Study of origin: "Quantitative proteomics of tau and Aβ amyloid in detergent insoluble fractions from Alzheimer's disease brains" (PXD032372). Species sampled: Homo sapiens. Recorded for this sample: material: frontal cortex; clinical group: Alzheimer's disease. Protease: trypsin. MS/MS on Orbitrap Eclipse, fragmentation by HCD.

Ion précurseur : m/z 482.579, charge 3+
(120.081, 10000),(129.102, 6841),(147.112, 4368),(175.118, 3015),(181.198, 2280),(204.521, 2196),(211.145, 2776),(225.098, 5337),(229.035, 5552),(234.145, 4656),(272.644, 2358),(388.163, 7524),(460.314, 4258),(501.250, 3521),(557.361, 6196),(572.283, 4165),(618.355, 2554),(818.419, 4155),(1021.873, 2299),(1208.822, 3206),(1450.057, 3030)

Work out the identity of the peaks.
[(147.112, "y1 +K"), (234.145, "y2 +S"), (460.314, "y4 +LI"), (557.361, "y5 +P"), (225.098, "b2 +SH"), (388.163, "b3 +Y"), (501.250, "b4 +L"), (572.283, "b5 +A"), (129.102, "y1-18"), (211.145, "internal PL")]

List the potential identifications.
SHYLADSDPLISK [secure, 99%]